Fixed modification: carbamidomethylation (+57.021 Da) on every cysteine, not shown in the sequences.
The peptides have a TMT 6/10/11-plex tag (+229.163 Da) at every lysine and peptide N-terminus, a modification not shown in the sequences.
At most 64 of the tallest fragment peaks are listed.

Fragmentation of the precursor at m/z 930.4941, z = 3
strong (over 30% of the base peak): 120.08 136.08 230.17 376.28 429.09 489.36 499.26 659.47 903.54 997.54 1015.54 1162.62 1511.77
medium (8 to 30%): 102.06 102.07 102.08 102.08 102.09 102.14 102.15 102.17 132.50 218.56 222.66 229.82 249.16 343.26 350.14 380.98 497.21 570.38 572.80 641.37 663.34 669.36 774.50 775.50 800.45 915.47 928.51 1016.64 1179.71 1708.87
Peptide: IINDDQSFYADVYLEDGLIK (99%)
Formula: C122[13C]8H199N25[15N]2O40
Explained intensity: 65%
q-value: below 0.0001
Residues whose order the peaks leave open: I2-N3, Y9-Y13, G17-L18
Assigned peaks: 376.28 is y1 | 136.08 is Imm-Y | 489.36 is y2 | 120.08 is Imm-F | 659.47 is y4 | 903.54 is y6 | 230.17 is cleaved tag | 1162.62 is b8 | 1015.54 is b7 | 997.54 is b7-H2O | 800.45 is b5 | 350.14 is int YAD | 928.51 is b6 | 1016.64 is y7 | 343.26 is b1 | 774.50 is y5 | 497.21 is int FYAD | 570.38 is b3

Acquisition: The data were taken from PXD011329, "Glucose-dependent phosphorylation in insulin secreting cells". Sample: Rattus norvegicus. Conditions of this sample: strain: INS-1E; material: cell lysate; medium: Krebs-Ringer bicarbonate HEPES buffer; multiplexed conditions: high glucose 16.7 mM and low glucose 2.5 mM at 5, 30 and 60 min. Digestion of the proteins employed trypsin. The data come from LTQ Orbitrap Elite.